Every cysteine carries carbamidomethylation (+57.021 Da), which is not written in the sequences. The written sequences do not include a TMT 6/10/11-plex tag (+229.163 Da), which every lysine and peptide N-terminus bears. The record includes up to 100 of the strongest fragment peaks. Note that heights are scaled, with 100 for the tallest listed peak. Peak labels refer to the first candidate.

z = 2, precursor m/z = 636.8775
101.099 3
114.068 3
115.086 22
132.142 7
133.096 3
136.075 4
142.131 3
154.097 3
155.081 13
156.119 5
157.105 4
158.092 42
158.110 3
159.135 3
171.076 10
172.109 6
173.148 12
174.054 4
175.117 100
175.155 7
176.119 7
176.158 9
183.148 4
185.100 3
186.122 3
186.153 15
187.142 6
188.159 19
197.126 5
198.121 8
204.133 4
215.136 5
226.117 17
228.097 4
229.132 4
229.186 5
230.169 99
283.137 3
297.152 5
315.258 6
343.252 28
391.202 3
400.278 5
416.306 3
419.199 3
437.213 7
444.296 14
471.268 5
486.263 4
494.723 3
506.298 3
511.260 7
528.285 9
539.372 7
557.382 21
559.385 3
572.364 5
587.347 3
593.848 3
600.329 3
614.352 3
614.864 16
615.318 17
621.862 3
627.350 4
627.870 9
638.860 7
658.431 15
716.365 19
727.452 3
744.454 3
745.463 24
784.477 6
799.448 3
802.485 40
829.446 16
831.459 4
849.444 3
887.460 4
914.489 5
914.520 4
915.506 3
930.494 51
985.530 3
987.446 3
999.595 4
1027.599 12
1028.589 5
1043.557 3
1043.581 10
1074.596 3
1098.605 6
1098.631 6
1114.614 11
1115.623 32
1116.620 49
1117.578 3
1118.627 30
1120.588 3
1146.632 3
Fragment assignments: 155.081 is internal-GP | 158.092 is y1-NH3 | 175.117 is y1 | 176.119 is y1 M+1 | 187.142 is internal-TL-CO | 197.126 is internal-TL-H2O | 198.121 is internal-PQ-CO | 215.136 is internal-TL | 226.117 is internal-PQ | 229.132 is y2-NH3 | 230.169 is whole tag | 283.137 is internal-GPQ | 297.152 is internal-PQA | 315.258 is a1 | 343.252 is b1 | 416.306 is a2 | 444.296 is b2 | 471.268 is y4 | 511.260 is y5-NH3 | 528.285 is y5 | 539.372 is b3-H2O | 557.382 is b3 | 615.318 is y6 | 627.870 is parent-H2O++ | 658.431 is b4 | 716.365 is y7 | 727.452 is b5-H2O | 745.463 is b5 | 784.477 is b6-H2O | 802.485 is b6 | 829.446 is y8 | 930.494 is y9 | 999.595 is a8 | 1027.599 is b8 | 1098.631 is b9
Possible identities:
  ITLTSGPQAR	very strong
PTMs: only the fixed ones | Calculated monoisotopic mass: 1271.7400 Da | Mass error: +0.3 ppm | Share of listed intensity explained: 59% | Observed mass: 1271.740 Da | Cleavage: one end was not made by the enzyme | Order not fixed by the main ion series: P7-Q8

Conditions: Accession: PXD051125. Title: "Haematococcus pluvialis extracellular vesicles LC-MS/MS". Sample conditions: organism: Haematococcus pluvialis; material: extracellular vesicles from culture medium; treatment: high light (350 µmol/m2/s) and sodium acetate (45 mM) stress; extract: exosome protein extraction kit, tryptic peptides; method: TMT labelling, HPLC fractionation, LC-MS/MS. The protein sample was treated with trypsin for digestion.